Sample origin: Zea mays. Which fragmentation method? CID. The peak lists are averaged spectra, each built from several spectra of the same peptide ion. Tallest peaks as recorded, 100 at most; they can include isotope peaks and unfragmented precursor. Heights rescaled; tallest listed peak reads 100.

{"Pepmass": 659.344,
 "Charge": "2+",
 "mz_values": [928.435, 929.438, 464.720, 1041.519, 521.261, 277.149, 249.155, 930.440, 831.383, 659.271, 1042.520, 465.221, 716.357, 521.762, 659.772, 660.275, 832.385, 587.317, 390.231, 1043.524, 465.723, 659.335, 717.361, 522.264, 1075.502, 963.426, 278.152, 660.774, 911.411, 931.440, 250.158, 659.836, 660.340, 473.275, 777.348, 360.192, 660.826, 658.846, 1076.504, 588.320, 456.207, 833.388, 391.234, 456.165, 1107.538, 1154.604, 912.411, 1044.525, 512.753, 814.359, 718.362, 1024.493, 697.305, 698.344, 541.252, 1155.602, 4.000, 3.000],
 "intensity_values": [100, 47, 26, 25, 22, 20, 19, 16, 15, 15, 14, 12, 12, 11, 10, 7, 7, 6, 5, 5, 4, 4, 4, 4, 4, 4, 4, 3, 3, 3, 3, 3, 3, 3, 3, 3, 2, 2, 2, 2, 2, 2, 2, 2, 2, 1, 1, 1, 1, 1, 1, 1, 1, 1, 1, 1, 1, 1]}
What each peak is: 249.155 -> a2, 250.158 -> a2 M+1, 277.149 -> b2, 278.152 -> b2 M+1, 360.192 -> y3, 390.231 -> b3, 391.234 -> b3 M+1, 456.165 -> int PDEN, 456.207 -> y8-NH3^2, 464.720 -> y8^2, 465.221 -> y8^2 M+1, 465.723 -> y8^2 M+2, 473.275 -> y4, 512.753 -> y9-NH3^2, 521.261 -> y9^2, 521.762 -> y9^2 M+1, 522.264 -> y9^2 M+2, 587.317 -> y5, 588.320 -> y5 M+1, 659.335 -> precursor^2, 659.836 -> precursor^2 M+1, 660.340 -> precursor^2 M+2, 697.305 -> int PDENLQ, 698.344 -> y6-H2O, 716.357 -> y6, 717.361 -> y6 M+1, 718.362 -> y6 M+2, 814.359 -> y7-NH3, 831.383 -> y7, 832.385 -> y7 M+1, 833.388 -> y7 M+2, 911.411 -> y8-NH3, 912.411 -> y8-NH3 M+1, 928.435 -> y8, 929.438 -> y8 M+1, 930.440 -> y8 M+2, 931.440 -> y8 M+3, 1024.493 -> y9-NH3, 1041.519 -> y9, 1042.520 -> y9 M+1, 1043.524 -> y9 M+2, 1044.525 -> y9 M+3, 1154.604 -> y10, 1155.602 -> y10 M+1
Assignment: YILPDENLQGR
Conf.: very high, 99%
Chemical formula: C58H92N16O19
Backbone bonds with an ion: 8 of 10